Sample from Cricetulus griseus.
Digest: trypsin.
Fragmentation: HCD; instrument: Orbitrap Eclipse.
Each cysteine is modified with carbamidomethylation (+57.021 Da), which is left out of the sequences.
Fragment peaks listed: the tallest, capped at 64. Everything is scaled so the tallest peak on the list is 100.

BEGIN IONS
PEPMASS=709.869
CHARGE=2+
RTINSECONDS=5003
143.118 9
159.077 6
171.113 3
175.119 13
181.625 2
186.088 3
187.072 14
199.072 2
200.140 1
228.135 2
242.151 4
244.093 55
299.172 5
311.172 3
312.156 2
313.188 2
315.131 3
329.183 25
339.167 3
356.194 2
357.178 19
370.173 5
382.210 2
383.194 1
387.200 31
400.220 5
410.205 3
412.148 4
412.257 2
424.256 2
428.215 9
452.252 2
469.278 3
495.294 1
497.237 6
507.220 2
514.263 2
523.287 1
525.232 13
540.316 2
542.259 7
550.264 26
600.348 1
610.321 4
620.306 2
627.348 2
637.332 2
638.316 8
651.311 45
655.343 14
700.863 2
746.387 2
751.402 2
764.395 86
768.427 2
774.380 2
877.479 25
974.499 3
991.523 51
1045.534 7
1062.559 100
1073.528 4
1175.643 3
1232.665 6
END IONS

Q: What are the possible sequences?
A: DAGIANILTYPDR - 99%

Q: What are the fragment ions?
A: 143.118 is int. GI-CO, 159.077 is a2, 171.113 is int. GI, 175.119 is y1, 186.088 is int. AN, 187.072 is b2, 200.140 is int. NI-CO, 228.135 is int. NI, 242.151 is int. AGI, 244.093 is b3, 299.172 is int. IAN, 313.188 is int. AGIA, 329.183 is a4, 339.167 is b4-H2O, 356.194 is int. GIAN, 357.178 is b4, 370.173 is y3-NH3, 387.200 is y3, 400.220 is a5, 410.205 is b5-H2O, 412.257 is int. IANI, 428.215 is b5, 514.263 is a6, 525.232 is b6-NH3, 542.259 is b6, 550.264 is y4, 627.348 is a7, 637.332 is b7-H2O, 638.316 is b7-NH3, 651.311 is y5, 655.343 is b7, 700.863 is precursor-H2O 2+, 746.387 is y6-H2O, 751.402 is b8-NH3, 764.395 is y6, 768.427 is b8, 877.479 is y7, 974.499 is y8-NH3, 991.523 is y8, 1045.534 is y9-NH3, 1062.559 is y9, 1175.643 is y10, 1232.665 is y11